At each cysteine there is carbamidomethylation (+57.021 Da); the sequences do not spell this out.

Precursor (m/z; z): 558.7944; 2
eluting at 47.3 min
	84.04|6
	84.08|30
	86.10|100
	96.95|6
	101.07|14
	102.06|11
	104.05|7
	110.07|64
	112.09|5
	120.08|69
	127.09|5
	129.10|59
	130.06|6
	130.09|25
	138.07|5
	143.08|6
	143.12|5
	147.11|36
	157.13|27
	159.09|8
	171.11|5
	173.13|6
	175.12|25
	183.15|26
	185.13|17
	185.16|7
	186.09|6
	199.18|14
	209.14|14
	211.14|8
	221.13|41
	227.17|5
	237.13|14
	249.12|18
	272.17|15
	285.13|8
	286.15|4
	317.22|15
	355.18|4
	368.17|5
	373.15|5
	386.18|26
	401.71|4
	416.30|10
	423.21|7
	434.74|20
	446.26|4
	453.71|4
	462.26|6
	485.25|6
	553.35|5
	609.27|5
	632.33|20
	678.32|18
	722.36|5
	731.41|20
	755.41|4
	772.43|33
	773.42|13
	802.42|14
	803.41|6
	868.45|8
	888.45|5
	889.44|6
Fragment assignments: 147.11 (y_1), 317.22 (y_3), 446.26 (y_4), 632.33 (y_5), 731.41 (y_6), 868.45 (y_7), 434.74 (y_7^2+), 249.12 (b_2), 386.18 (b_3), 485.25 (b_4), 129.10 (y_1-18), 130.09 (y_1-17), 368.17 (b_3-18), 221.13 (a_2), 143.12 (int GI-28), 171.11 (int GI), 209.14 (int HV-28), 237.13 (int HV), 285.13 (int FH), 286.15 (int VW), 373.15 (int WEG), 423.21 (int HVW), 84.04 (immonium E-18), 84.08 (immonium K-17), 86.10 (immonium L/I), 102.06 (immonium E), 110.07 (immonium H), 120.08 (immonium F), 159.09 (immonium W)
Candidate: TFHVWEGIK
ID confidence: 99%
Alternatives: -
Modifications: none
Elemental formula: C54H77N13O13
Matched intensity: 65%
Backbone bonds with an ion: 6 of 8
Protein match: Uncharacterized protein (NITMOv2_3355, A0A0K2GGJ7)
Protein's organism: Nitrospira moscoviensis
Measured neutral mass: 1115.574 Da
Order not fixed by the main ion series: T1-F2, G7-I8

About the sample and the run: The sample derives from Nitrospira moscoviensis. The sample: run type: fraction series; strain: M-1; genome: NZ_CP011801.1; material: cells; medium: NOB mineral salts medium with nitrite; setting: membrane bioreactor, steady state; extract: soluble protein fraction, high pH reversed-phase fractionated; fraction: high pH fraction 6. Digest: trypsin. Instrument for these spectra: Q Exactive.